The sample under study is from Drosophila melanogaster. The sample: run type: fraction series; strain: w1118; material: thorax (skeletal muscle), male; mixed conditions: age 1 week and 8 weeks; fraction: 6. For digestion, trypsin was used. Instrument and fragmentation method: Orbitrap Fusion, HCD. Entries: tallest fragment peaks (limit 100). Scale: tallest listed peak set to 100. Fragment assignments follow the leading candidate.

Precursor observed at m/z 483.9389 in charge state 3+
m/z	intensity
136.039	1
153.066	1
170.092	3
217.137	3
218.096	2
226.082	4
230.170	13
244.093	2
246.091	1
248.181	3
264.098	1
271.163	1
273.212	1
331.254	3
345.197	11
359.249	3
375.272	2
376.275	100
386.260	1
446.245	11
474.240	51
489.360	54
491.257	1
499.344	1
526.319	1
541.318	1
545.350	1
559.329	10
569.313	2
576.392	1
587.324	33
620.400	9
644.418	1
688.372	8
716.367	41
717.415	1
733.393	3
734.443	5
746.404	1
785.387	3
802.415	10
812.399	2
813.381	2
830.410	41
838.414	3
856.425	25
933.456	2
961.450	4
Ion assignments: 376.275 is y(1), 489.360 is y(2), 620.400 is y(3), 734.443 is y(4), 345.197 is b(1), 474.240 is b(2), 587.324 is b(3), 716.367 is b(4), 830.410 is b(5), 961.450 is b(6), 359.249 is y(1)-NH3, 717.415 is y(4)-NH3, 569.313 is b(3)-H2O, 812.399 is b(5)-H2O, 813.381 is b(5)-NH3, 446.245 is a(2), 559.329 is a(3), 688.372 is a(4), 802.415 is a(5), 933.456 is a(6), 218.096 is int(NM-CO), 226.082 is int(EN-H2O), 244.093 is int(EN), 246.091 is int(NM), 230.170 is tag ion
Candidate: (+229.16)-DEIENMIK(+229.16)
Confidence: 0.99
Mods: a TMT 6/10/11-plex tag on the N-terminus and a TMT 6/10/11-plex tag on K8
Theoretical neutral mass: 1448.7951 Da
Precursor mass error: -0.1 ppm
Source protein: Heat shock 70 kDa protein cognate 5 (Hsc70-5, P29845)
Protein's organism: Drosophila melanogaster
Precursor neutral mass: 1448.795 Da